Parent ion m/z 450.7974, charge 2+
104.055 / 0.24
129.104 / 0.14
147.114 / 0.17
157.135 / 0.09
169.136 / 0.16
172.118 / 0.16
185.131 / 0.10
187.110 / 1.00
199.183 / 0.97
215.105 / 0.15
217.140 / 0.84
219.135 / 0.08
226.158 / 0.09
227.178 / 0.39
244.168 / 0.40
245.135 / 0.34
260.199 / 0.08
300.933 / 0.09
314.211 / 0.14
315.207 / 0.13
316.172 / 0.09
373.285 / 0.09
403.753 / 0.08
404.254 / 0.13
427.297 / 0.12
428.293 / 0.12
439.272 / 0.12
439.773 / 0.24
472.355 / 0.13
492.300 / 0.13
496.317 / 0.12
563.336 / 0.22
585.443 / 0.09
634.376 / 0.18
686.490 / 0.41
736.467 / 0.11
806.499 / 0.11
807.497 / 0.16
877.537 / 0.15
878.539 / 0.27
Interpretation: DVTIVLIK - secure
Modifications: none; Chemical formula: C42H77N9O12; Error: +12.3 ppm; Intensity explained: 30%; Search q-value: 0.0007; From protein: Lipid II isoglutaminyl synthase (glutamine-hydrolyzing) subunit MurT (murT, A0AB35G1R1); Residues: 322-329; Species: Leuconostoc gelidum; Observed mass: 899.580 Da; Order taken from the database: D1-V2
Ions assigned:
mz,ion
187.110,a2
686.490,y6
147.114,y1
215.105,b2
129.104,y1-H2O
314.211,VTI internal
472.355,y4
427.297,TIVL internal
736.467,b7-H2O
585.443,y5
373.285,y3
260.199,y2
Another precursor seems to contribute: LLMLAAGHILAPK (3+), giving b2 227.178, y2 244.168, y3 315.207, y4 428.293, y8 806.499, y9 877.537

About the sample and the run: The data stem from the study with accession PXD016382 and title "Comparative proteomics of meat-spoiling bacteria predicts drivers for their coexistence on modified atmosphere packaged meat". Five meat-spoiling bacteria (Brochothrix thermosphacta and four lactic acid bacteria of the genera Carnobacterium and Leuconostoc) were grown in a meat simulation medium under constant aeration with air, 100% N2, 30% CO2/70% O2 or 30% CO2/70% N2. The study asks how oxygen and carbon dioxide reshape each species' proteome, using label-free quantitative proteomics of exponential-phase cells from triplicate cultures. Sample details: material: bacterial cells; medium: meat simulation medium; time: exponential growth phase. Peptides were generated by digestion with trypsin. Fragmentation was carried out by HCD, with Q Exactive HF-X as the instrument.